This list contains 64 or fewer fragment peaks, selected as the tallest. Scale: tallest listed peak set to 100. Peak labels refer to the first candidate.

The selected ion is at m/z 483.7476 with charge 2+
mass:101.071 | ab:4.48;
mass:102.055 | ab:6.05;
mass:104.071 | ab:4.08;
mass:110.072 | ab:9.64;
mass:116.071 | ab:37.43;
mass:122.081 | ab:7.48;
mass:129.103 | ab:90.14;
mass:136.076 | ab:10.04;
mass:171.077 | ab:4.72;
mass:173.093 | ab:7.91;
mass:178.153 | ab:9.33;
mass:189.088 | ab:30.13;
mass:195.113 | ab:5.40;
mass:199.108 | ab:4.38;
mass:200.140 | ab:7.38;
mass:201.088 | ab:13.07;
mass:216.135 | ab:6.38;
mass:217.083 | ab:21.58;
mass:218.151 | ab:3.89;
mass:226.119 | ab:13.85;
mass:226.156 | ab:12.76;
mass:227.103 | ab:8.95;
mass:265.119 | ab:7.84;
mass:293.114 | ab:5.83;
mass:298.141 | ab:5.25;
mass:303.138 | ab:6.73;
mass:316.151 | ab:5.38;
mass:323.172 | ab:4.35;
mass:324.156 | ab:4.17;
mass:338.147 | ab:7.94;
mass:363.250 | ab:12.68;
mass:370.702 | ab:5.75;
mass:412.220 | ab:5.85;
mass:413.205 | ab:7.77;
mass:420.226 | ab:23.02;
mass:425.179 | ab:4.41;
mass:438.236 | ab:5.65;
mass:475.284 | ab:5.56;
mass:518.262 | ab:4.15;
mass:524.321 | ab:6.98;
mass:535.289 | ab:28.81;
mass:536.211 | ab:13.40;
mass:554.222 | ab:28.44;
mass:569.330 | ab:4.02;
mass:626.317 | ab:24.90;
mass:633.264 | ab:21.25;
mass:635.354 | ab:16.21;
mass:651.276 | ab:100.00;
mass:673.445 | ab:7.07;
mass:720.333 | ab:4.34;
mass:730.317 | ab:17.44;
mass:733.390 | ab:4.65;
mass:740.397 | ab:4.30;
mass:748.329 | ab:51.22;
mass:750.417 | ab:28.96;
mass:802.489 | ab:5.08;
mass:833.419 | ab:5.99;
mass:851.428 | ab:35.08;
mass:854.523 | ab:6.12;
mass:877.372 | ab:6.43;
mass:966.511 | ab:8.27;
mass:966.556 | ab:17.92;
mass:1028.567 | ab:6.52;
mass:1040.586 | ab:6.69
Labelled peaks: 116.071 -> y1, 438.236 -> y4, 535.289 -> y5, 750.417 -> y7, 217.083 -> b2, 626.317 -> b6, 851.428 -> b8, 226.119 -> y2-18, 227.103 -> y2-17, 323.172 -> y3-18, 324.156 -> y3-17, 420.226 -> y4-18, 518.262 -> y5-17, 733.390 -> y7-17, 833.419 -> b8-18, 189.088 -> a2, 101.071 -> immonium Q, 102.055 -> immonium E
Rank 1: SESKPPPQP [0.99]
Error: -1.2 ppm
Backbone bonds with an ion: 5 of 8
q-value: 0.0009
Organism: Homo sapiens
Precursor neutral mass: 965.481 Da
Order not fixed by the main ion series: S1-E2, S3-K4, P7-Q8
Likely co-fragmented peptide: AEHSEPPQA (2+, m/z 483.22): 201.088 -> b2, 338.147 -> b3, 412.220 -> y4, 425.179 -> b4, 554.222 -> b5, 651.276 -> b6, 748.329 -> b7

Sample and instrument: Organism of origin: Homo sapiens. Experimental condition: strain: HCT116; material: colon cancer cells. Proteolytic digestion was not part of the sample preparation. Source instrument: Orbitrap Fusion Lumos.